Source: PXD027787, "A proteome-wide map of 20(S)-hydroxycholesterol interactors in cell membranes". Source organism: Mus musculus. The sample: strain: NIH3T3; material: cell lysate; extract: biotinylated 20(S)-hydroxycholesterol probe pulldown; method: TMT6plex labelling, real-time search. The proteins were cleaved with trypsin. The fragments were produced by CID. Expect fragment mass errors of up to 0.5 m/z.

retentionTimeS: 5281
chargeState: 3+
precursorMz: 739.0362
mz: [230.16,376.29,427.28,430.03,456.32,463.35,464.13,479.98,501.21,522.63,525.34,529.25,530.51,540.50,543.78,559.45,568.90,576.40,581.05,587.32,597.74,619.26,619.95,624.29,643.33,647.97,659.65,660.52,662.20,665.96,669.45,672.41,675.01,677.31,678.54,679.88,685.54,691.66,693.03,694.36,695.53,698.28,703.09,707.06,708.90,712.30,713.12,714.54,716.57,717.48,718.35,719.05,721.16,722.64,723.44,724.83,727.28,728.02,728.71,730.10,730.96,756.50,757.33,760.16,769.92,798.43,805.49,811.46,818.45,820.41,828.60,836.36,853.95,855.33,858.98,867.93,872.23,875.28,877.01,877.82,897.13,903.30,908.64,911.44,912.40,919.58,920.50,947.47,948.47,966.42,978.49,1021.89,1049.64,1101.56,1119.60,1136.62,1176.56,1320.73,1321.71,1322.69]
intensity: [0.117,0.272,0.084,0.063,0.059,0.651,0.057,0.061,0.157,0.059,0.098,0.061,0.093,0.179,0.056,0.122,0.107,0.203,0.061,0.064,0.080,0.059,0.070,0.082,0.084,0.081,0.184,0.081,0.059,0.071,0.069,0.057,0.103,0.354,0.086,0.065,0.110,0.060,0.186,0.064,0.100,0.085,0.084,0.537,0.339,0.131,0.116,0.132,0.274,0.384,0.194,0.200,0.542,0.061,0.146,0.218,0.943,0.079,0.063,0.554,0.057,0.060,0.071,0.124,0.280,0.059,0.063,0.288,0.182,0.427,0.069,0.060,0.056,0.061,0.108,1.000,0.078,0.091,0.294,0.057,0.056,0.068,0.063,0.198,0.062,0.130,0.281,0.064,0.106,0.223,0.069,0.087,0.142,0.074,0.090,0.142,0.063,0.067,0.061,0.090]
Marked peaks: 376.29 [y1] | 463.35 [y2] | 525.34 [b7++] | 540.50 [y7++] | 559.45 [b3 or y3-NH3] | 568.90 [b8++] | 576.40 [y3] | 619.26 [y9++] | 677.31 [y4] | 769.92 [b11++] | 805.49 [y5] | 811.46 [b12-H2O++] | 818.45 [b5] | 820.41 [b12++] | 867.93 [b13-H2O++] | 877.01 [b13++] | 911.44 [b14-H2O++] | 919.58 [y6] | 978.49 [b6] | 1049.64 [b7] | 1136.62 [b8]
Sequence: [TMT6plex]-ETVC[Carbamidomethyl]VC[Carbamidomethyl]ASC[Carbamidomethyl]NQTLSK[TMT6plex]
ID confidence: 99%
Mods: a TMT 6/10/11-plex tag on the N-terminus, carbamidomethylation on C4, carbamidomethylation on C6, carbamidomethylation on C9 and a TMT 6/10/11-plex tag on K15; Calculated monoisotopic mass: 2214.0849 Da; Cleavages seen: 10 of 14; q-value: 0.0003; Species: Mus musculus; Observed mass: 2214.087 Da